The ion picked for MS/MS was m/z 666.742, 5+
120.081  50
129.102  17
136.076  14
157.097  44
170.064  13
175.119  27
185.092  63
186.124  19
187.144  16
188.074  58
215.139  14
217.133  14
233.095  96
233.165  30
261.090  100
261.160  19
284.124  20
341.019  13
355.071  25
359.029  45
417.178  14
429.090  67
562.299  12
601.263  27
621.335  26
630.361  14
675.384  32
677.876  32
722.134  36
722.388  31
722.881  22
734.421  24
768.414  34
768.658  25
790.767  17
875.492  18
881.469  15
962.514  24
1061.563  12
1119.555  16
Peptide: MEPSPFGDVSSRLTTEQILYNIKQEYKR
How sure: high, 90%
Mods: none | Neutral mass: 3328.674 Da
Fragment matches: 175.119 is y1+; 621.335 is y9++; 677.876 is y10++; 734.421 is y11++; 790.767 is y19+++; 962.514 is y24+++; 261.090 is b2+; 233.095 is a2+; 417.178 is int. PFGD; 601.263 is int. PSPFGD; 120.081 is immonium F; 136.076 is immonium Y

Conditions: organism=Homo sapiens. Cleaved with trypsin. Peptides were fragmented with HCD.